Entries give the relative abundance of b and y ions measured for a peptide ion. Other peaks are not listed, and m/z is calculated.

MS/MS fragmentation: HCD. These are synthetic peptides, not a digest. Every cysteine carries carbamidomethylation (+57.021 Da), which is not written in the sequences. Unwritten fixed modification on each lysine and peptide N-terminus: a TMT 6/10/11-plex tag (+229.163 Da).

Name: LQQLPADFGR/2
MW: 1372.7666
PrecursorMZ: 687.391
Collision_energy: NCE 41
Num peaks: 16
175.119 240 y1
232.140 50 y2
343.254 240 b1
379.209 999 y3
471.313 280 b2
494.236 40 y4
565.273 20 y5
599.371 529 b3
662.326 210 y6
712.456 270 b4
775.410 60 y7
809.508 10 b5
880.545 30 b6
903.468 50 y8
995.572 140 b7
1031.527 90 y9

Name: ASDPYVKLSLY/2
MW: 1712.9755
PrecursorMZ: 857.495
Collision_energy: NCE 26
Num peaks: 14
301.207 70 b1
388.239 40 b2
503.266 999 b3
610.358 120 b7++
666.900 210 b8++
710.416 250 b9++
763.382 30 b5
766.958 370 b10++
852.539 80 y5
862.451 60 b6
951.608 30 y6
1211.724 490 y8
1326.751 20 y9
1413.783 30 y10

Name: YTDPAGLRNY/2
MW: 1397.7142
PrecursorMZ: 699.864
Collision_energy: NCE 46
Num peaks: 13
182.081 30 y1
296.124 40 y2
393.234 260 b1
452.225 40 y3
494.281 140 b2
609.308 999 b3
622.331 30 y5
693.368 20 y6
706.361 50 b4
777.398 80 b5
790.421 589 y7
834.419 130 b6
947.504 10 b7

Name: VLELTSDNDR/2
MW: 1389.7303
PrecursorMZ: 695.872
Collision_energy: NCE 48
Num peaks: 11
175.119 999 y1
290.146 80 y2
329.239 539 b1
404.189 420 y3
442.323 250 b2
519.216 20 y4
571.365 370 b3
606.248 30 y5
684.449 50 b4
707.295 20 y6
820.380 30 y7

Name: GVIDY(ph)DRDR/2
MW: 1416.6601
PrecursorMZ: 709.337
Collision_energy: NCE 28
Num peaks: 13
175.119 999 y1
287.192 70 b1
290.146 100 y2
386.260 170 b2
446.247 230 y3
499.344 50 b3
614.371 579 b4
622.281 160 b8++
804.304 370 y5
919.331 100 y6
972.428 360 b6
1032.415 120 y7
1243.556 559 b8

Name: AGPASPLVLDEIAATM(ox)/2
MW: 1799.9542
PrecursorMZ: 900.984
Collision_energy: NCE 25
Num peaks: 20
166.053 320 y1
267.101 999 y2
301.207 50 b1
338.138 420 y3
358.229 20 b2
409.175 290 y4
522.259 60 y5
526.319 100 b4
613.351 310 b5
651.302 10 y6
766.329 10 y7
823.488 200 b7
879.413 20 y8
922.556 450 b8
1035.640 190 b9
1150.667 100 b10
1279.710 190 b11
1392.794 150 b12
1463.831 200 b13
1534.868 100 b14

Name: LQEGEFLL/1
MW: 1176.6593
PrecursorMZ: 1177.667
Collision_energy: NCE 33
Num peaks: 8
343.254 509 b1
471.313 569 b2
600.355 549 b3
657.377 250 b4
786.419 999 b5
835.420 20 y7
933.488 869 b6
1046.572 500 b7

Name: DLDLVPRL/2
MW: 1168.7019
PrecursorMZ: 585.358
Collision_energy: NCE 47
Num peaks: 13
132.102 20 y1
288.203 20 y2
345.197 230 b1
356.721 20 y6++
385.256 130 y3
458.281 90 b2
484.324 270 y4
573.308 999 b3
597.408 150 y5
686.392 230 b4
712.435 100 y6
785.461 50 b5
825.519 50 y7

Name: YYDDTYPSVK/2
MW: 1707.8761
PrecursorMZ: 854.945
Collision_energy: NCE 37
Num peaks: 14
376.276 619 y1
393.234 490 b1
475.344 170 y2
556.297 120 b2
562.376 70 y3
659.429 999 y4
671.324 350 b3
786.351 649 b4
822.492 140 y5
887.398 350 b5
923.540 150 y6
1038.567 70 y7
1050.462 270 b6
1316.657 80 y9

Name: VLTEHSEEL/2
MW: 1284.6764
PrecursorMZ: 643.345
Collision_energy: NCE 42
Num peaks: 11
132.102 50 y1
329.239 260 b1
405.240 380 b5++
442.323 270 b2
448.756 180 b6++
513.277 50 b7++
543.370 340 b3
577.798 10 b8++
614.278 20 y5
672.413 999 b4
809.472 30 b5

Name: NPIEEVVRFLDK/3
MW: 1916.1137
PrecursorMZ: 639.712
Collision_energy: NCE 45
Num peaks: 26
344.213 999 b1
376.276 709 y1
441.266 140 b2
454.282 20 y5++
491.303 280 y2
503.816 20 y6++
553.350 100 y7++
554.350 250 b3
583.840 40 b8++
604.387 210 y3
617.871 70 y8++
682.393 60 y9++
683.393 410 b4
738.935 30 y10++
751.455 280 y4
771.430 70 b11++
787.461 200 y11++
812.435 609 b5
907.556 20 y5
911.504 180 b6
1010.572 70 b7
1105.693 20 y7
1234.736 20 y8
1313.741 40 b9
1363.778 30 y9
1573.915 20 y11

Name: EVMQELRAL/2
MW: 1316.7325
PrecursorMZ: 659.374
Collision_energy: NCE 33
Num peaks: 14
132.102 50 y1
203.139 110 y2
359.213 360 b1
458.281 260 b2
472.324 999 y4
558.308 829 b7++
589.322 250 b3
593.826 230 b8++
601.367 60 y5
717.380 260 b4
729.425 70 y6
846.423 669 b5
860.466 130 y7
959.534 280 y8

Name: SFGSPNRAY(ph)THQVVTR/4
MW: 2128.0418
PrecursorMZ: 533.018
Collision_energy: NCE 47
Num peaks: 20
175.119 999 y1
276.167 420 y2
317.202 470 b1
370.214 30 y6++
375.235 849 y3
464.271 350 b2
474.303 889 y4
488.264 490 b7++
509.903 50 b11+++
521.292 659 b3
523.783 290 b8++
602.362 649 y5
608.324 659 b4
645.297 340 b9++
695.821 170 b10++
739.421 70 y6
764.351 40 b11++
819.420 90 b6
840.469 40 y7
1154.535 40 y9

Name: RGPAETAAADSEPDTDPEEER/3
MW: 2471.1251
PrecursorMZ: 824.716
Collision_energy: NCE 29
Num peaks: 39
175.119 70 y1
304.162 100 y2
330.153 10 y5++
370.716 70 b5++
386.271 20 b1
421.240 60 b6++
433.204 50 y3
456.759 160 b7++
492.277 250 b8++
527.796 170 b9++
544.231 200 y9++
585.309 739 b10++
628.825 220 b11++
659.299 999 y5
693.347 579 b12++
740.425 30 b5
741.873 20 b13++
774.326 60 y6
799.386 120 b14++
841.473 20 b6
849.910 20 b15++
875.374 180 y7
907.424 320 b16++
912.510 40 b7
983.547 60 b8
990.401 100 y8
1020.471 20 b18++
1054.584 40 b9
1084.993 20 b19++
1087.454 649 y9
1149.514 10 b20++
1169.611 100 b10
1216.496 40 y10
1256.643 40 b11
1303.528 140 y11
1385.686 180 b12
1418.555 60 y12
1489.593 40 y13
1560.630 10 y14